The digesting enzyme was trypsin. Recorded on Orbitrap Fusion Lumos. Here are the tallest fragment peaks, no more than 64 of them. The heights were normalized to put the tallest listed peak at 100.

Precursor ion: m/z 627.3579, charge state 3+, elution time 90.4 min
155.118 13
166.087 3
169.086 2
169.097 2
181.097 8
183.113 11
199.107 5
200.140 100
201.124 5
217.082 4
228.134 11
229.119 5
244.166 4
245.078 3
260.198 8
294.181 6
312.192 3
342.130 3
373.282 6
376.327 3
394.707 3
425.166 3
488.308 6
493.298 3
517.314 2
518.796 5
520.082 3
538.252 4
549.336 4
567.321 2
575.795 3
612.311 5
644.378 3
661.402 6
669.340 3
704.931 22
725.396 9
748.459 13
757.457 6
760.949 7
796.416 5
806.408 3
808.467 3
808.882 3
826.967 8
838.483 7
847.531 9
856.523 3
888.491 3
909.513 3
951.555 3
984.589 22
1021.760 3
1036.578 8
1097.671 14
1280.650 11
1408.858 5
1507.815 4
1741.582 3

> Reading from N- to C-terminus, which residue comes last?
It is lysine (K).

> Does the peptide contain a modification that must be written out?
No modification to report.

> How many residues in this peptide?
It has 16 residues.

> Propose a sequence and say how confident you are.
NIDEPTILHVFIDIIK (confidence 99%)

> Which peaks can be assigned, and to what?
y2 +IK	260.198
y3 +I	373.282
y4 +D	488.308
y6 +FI	748.459
y7 +V	847.531
y8 +H	984.589
y9 +L	1097.671
y9++	549.336
y12 +PTI	1408.858
y12++	704.931
y14++ +DE	826.967
b2 +NI	228.134
a2	200.140
internal-PT-H2O	181.097
internal-PT	199.107
internal-ID-CO	201.124
internal-DE-CO	217.082
internal-ID	229.119
internal-DE	245.078
internal-PTI-H2O	294.181
internal-PTI	312.192
internal-DEP	342.130
internal-PTILHV	661.402

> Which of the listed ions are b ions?
b2.